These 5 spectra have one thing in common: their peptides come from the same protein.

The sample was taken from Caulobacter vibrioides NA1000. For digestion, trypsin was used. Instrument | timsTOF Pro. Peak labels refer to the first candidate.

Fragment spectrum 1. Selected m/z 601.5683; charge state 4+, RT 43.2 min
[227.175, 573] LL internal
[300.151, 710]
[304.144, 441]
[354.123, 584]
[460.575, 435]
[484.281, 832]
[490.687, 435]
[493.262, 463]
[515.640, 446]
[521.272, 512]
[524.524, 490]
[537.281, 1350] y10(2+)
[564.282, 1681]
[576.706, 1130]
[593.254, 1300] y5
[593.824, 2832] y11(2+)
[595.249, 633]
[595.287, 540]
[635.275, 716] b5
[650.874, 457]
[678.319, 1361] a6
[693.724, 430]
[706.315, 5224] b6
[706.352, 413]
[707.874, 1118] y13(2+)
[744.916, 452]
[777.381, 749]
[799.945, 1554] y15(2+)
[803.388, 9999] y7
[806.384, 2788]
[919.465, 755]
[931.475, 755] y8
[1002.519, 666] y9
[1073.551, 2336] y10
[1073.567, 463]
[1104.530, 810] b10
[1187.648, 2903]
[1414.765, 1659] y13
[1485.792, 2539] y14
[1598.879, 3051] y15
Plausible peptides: {"YRDEAAVIADLLAAKPLSSEDR": "99%"}

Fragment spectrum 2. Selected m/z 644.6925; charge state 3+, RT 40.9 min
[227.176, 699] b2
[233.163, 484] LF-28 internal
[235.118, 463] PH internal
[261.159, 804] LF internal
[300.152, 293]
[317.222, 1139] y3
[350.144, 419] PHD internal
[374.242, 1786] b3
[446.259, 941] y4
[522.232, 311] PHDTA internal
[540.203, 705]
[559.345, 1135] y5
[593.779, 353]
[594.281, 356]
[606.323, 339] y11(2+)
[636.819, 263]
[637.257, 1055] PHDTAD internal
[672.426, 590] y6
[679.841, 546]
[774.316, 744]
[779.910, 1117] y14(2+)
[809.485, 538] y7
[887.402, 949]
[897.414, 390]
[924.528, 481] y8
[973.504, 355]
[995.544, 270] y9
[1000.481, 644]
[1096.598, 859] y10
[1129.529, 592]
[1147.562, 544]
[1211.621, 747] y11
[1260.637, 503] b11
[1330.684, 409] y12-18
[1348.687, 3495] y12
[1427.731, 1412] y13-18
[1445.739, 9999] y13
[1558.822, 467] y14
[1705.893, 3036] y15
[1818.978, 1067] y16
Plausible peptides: {"LLFLPHDTADHIIEGLK": "99%"}

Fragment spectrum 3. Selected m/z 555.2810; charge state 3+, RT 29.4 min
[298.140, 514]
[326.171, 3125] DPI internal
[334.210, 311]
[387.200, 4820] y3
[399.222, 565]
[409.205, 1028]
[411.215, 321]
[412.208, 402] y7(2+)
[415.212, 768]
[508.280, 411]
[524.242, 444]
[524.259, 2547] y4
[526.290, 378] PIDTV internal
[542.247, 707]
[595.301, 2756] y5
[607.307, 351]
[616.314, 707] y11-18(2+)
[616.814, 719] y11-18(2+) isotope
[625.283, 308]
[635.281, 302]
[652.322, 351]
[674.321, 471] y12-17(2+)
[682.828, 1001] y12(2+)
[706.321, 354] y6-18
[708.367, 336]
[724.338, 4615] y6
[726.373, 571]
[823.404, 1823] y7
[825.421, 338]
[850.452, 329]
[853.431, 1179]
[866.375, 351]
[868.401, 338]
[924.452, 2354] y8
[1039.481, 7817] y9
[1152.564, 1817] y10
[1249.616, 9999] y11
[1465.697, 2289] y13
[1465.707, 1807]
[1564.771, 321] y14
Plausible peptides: {"VVTDPIDTVEAHPDR": "99%"}

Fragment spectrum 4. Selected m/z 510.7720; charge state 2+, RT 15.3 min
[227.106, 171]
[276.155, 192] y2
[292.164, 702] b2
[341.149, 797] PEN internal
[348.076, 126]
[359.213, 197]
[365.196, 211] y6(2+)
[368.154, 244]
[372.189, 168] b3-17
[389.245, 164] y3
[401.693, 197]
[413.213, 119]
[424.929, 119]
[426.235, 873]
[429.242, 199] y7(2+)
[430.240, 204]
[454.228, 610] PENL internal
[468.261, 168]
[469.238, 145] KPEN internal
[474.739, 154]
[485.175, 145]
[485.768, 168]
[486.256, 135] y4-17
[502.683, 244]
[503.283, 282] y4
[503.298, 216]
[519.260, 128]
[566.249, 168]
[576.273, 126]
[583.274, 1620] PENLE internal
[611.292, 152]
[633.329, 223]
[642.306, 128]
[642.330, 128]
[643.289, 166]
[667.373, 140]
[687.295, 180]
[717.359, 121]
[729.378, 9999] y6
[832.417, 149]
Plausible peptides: {"YKPENLEK": "95%"}

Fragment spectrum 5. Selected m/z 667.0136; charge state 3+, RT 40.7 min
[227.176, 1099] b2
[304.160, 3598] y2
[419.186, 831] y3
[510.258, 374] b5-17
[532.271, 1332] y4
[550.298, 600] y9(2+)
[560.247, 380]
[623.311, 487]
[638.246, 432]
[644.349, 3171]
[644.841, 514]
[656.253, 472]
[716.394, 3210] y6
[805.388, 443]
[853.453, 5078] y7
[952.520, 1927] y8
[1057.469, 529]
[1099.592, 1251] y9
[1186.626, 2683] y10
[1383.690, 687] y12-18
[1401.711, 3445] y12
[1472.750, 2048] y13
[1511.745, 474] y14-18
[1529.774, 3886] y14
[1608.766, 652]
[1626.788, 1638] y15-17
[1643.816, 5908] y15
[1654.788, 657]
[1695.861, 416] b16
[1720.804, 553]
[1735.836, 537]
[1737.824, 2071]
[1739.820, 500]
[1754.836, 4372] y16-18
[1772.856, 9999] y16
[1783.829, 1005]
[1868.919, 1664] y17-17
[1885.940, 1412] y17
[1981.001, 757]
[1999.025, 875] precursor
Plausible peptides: {"LLENGANTSFVHALLDER": "99%"}

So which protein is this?
Bifunctional protein PutA (putA, A0A0H3C5Q1).

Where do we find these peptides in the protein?
YRDEAAVIADLLAAKPLSSEDR (12-33), LLENGANTSFVHALLDER (459-476), VVTDPIDTVEAHPDR (482-496), LLFLPHDTADHIIEGLK (828-844), YKPENLEK (927-934).

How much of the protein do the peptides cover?
Of 1029 residues, they cover 80 (8%).